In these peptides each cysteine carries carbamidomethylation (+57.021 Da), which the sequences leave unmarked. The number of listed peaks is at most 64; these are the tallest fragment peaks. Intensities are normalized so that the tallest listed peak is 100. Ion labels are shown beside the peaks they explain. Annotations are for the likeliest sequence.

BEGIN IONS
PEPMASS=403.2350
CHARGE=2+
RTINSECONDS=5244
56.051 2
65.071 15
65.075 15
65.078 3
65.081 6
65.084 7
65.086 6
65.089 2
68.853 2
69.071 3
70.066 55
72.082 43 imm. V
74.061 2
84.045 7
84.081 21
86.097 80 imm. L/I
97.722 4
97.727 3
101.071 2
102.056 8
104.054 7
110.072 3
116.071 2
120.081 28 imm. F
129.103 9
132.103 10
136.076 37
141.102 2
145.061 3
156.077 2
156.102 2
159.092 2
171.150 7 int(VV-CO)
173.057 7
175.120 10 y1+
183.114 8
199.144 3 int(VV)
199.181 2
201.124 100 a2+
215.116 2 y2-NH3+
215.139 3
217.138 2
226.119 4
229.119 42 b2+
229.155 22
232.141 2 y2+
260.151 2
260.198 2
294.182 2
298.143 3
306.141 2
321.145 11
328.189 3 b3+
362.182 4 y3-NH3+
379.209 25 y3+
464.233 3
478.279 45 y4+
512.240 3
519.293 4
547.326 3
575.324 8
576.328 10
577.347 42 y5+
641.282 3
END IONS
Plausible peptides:
1) DLVVFGR (confidence 95%)
Elemental formula: C37H60N10O10 | Backbone bonds with an ion: 5 of 6 | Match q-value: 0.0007 | Source protein: succinate dehydrogenase (NEMVEDRAFT_v1g113343, A7SCJ3) | Residues: 440-446 | Observed mass: 804.455 Da | Cleavage: one end was not made by the enzyme

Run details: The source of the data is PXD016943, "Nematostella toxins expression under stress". The sample under study is from Nematostella vectensis. Sample details: material: whole polyps (3 females pooled); strain: North Carolina population; treatment: control (20 °C, normal conditions). Proteolysis: trypsin. Note that the data were acquired on Q Exactive with HCD fragmentation.